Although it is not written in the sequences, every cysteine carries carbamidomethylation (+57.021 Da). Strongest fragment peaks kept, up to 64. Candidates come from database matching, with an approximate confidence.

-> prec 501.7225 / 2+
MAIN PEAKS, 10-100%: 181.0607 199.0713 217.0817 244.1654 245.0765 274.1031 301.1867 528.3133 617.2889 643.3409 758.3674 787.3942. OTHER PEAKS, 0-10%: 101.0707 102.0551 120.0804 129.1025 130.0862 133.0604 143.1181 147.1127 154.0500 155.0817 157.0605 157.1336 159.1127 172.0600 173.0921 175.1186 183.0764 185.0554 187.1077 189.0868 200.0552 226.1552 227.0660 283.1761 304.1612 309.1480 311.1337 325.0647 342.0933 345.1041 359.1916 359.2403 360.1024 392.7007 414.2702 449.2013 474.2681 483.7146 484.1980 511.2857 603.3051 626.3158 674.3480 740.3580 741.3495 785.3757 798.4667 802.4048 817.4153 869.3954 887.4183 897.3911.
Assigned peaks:
147.1127	y1 +K
244.1654	y2 +P
301.1867	y3 +G
414.2702	y4 +L
528.3133	y5 +N
643.3409	y6 +D
758.3674	y7 +D
245.0765	b2 +DE
360.1024	b3 +D
129.1025	y1-H2O
130.0862	y1-NH3
226.1552	y2-H2O
283.1761	y3-H2O
511.2857	y5-NH3
626.3158	y6-NH3
740.3580	y7-H2O
869.3954	y8-H2O
227.0660	b2-H2O
342.0933	b3-H2O
217.0817	a2
155.0817	int. GP
345.1041	int. DDN
102.0551	immonium E
Proposed sequence: DEDDNLGPK
Reliability: confident, 99%
Calculated monoisotopic mass: 1001.4302 Da
Mass error: +0.3 ppm
Explained intensity: 60%
Residues the ladder does not order: D1-E2

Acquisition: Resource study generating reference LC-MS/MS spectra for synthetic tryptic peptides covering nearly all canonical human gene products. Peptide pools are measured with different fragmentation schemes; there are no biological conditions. Conditions of this sample: run type: standard. Fragmentation: HCD. Sample: chemically synthesised peptides.